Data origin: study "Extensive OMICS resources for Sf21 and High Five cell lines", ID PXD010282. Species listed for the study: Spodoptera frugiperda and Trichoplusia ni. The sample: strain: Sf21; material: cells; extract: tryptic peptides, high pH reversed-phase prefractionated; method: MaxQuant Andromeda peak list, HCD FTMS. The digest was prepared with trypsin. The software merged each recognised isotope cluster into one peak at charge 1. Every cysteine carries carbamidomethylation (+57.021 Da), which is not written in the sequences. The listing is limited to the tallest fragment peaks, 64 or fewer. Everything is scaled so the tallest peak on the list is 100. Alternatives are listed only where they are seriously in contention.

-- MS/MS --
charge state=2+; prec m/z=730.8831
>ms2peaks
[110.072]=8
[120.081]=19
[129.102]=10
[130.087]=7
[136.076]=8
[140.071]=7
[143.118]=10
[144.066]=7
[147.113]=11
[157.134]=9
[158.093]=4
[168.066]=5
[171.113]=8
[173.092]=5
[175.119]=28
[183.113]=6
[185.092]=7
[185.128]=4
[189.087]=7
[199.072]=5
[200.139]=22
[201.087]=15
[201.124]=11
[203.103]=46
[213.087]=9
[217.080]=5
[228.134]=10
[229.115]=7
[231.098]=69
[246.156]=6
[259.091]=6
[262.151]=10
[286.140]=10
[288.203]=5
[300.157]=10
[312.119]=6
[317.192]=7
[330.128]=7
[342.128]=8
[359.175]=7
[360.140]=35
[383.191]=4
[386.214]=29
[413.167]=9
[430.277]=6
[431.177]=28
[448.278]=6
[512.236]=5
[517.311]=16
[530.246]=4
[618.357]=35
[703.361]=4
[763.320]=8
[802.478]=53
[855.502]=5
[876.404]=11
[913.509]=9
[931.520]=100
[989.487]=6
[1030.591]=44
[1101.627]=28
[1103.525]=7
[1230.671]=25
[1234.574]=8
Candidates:
1) TEEAVEALTSLAAR - confident
PTMs: none
Molecular formula: C61H105N17O24
Calculated monoisotopic mass: 1459.7518 Da
Error: -0.1 ppm
Backbone bonds with an ion: 11 of 13
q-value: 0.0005
Order not shown by the fragments: T1-E2, A7-L8
Marked peaks:
internal AV-CO 143.12
internal AL-CO 157.13
y1-NH3 158.09
internal AV 171.11
internal EA-CO 173.09
y1 175.12
internal SL-H2O 183.11
internal AL 185.13
internal TS 189.09
internal EA 201.09
internal SL 201.12
a2 203.10
b2-H2O 213.09
b2 231.10
y2 246.16
internal EE 259.09
internal EAV 300.16
internal EEA-H2O 312.12
y3 317.19
internal EEA 330.13
b3-H2O 342.13
b3 360.14
b4-H2O 413.17
y4 430.28
b4 431.18
b5-H2O 512.24
y5 517.31
b5 530.25
y6 618.36
y8 802.48
y9-H2O 913.51
y9 931.52
y10 1030.59
y11 1101.63
y12 1230.67